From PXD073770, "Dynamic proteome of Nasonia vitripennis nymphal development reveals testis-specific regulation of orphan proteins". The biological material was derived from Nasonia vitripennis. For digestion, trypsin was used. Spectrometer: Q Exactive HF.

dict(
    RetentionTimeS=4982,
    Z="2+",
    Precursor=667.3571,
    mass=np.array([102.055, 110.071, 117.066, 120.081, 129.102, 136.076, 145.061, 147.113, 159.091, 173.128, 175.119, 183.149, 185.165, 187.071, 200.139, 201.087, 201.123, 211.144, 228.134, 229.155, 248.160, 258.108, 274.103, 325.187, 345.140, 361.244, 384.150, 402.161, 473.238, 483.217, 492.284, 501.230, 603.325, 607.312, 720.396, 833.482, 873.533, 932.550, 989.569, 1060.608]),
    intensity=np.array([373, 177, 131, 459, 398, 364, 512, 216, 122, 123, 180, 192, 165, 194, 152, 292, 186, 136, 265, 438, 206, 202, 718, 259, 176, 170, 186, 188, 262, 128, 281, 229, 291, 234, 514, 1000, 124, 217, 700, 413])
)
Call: SGEAGVILDMLTK
Reliability: secure
Modifications: none | Calculated mass: 1332.6959 Da | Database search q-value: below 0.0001 | Neutral mass: 1332.700 Da
Assigned peaks: 102.055 is Imm-E; 117.066 is a2+; 129.102 is y1-H2O+; 145.061 is b2+; 147.113 is y1+; 187.071 is int. GE; 201.087 is int. EA; 228.134 is int. AGV; 248.160 is y2+; 258.108 is int. GEA; 274.103 is b3+; 345.140 is b4+; 361.244 is y3+; 384.150 is b5-H2O+; 402.161 is b5+; 473.238 is a6+; 483.217 is b6-H2O+; 492.284 is y4+; 501.230 is b6+; 607.312 is y5+; 720.396 is y6+; 833.482 is y7+; 932.550 is y8+; 989.569 is y9+; 1060.608 is y10+